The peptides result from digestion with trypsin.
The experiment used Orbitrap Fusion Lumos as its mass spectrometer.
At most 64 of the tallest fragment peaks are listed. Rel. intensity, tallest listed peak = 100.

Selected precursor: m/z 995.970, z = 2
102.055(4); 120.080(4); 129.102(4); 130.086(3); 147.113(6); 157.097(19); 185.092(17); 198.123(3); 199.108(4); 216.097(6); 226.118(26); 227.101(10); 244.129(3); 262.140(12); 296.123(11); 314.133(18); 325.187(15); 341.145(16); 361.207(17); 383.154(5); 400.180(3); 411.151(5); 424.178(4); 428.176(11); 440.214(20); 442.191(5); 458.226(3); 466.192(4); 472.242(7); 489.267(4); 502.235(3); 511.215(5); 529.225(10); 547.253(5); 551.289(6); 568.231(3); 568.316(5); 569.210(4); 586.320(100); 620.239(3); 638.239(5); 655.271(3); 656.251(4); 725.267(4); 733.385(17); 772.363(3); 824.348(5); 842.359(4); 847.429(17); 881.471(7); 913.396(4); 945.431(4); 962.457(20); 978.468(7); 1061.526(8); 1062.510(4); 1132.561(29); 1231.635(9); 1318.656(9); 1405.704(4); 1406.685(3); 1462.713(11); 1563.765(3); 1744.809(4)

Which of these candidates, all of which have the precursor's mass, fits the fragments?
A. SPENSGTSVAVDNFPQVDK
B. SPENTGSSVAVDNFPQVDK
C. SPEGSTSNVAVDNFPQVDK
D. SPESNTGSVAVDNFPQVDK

B
The b and y ions that match come to 16 for A, 19 for B, 13 for C and 14 for D.

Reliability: very strong, 99%
Fragment matches:
102.055,imm E
120.080,imm F
129.102,y1-H2O
130.086,y1-NH3
147.113,y1
157.097,a2
185.092,b2
198.123,int(PQ-CO)
199.108,int(PE-CO)
216.097,int(NT)
226.118,int(PQ)
227.101,int(PE)
244.129,y2-H2O
262.140,y2
296.123,b3-H2O
314.133,b3
325.187,int(PQV)
341.145,int(PEN)
361.207,y3
400.180,a4
411.151,b4-NH3
428.176,b4
440.214,int(PQVD)
442.191,int(PENT)
472.242,y4-NH3
489.267,y4
511.215,b5-H2O
529.225,b5
568.231,b6-H2O
586.320,y5
655.271,b7-H2O
656.251,b7-NH3
733.385,y6
842.359,b9-NH3
847.429,y7
913.396,b10-NH3
945.431,y8-NH3
962.457,y8
1061.526,y9
1132.561,y10
1231.635,y11
1318.656,y12
1405.704,y13
1462.713,y14
1563.765,y15